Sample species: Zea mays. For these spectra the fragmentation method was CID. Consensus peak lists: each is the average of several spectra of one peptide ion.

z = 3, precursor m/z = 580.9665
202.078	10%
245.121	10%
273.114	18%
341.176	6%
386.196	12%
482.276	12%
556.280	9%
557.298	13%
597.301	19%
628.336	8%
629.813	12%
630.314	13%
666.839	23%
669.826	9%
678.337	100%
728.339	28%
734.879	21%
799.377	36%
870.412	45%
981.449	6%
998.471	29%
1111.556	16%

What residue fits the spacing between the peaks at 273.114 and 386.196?
A gap of 113.082 fits leucine or isoleucine (L/I), residue mass 113.084.

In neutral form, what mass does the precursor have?
Neutral mass: 1739.878 Da; formula: (m/z − 1.00728) × 3.

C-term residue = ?
Arginine (R).

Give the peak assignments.
| m/z | ion |
|---|---|
| 482.276 | y4 |
| 597.301 | y5 |
| 728.339 | y6 |
| 799.377 | y7 |
| 870.412 | y8 |
| 998.471 | y9 |
| 1111.556 | y10 |
| 556.280 | y10²⁺ |
| 629.813 | y11²⁺ |
| 678.337 | y12²⁺ |
| 734.879 | y13²⁺ |
| 202.078 | b3 |
| 273.114 | b4 |
| 386.196 | b5 |
| 630.314 | b7 |
| 981.449 | y9-NH3 |
| 669.826 | y12-NH3²⁺ |
| 245.121 | a4 |
| 557.298 | internal-PFLQA |
| 628.336 | internal-PFLQAA |

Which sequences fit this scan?
SGGALPFLQAAMDVAHR (very high, 99%)

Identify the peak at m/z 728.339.
At m/z 728.339: y6, corresponding to the last 6 residues (MDVAHR), charge 1+.

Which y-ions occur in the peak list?
y4, y5, y6, y7, y8, y9, y10, y11, y12 and y13.

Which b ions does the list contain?
b3, b4, b5 and b7.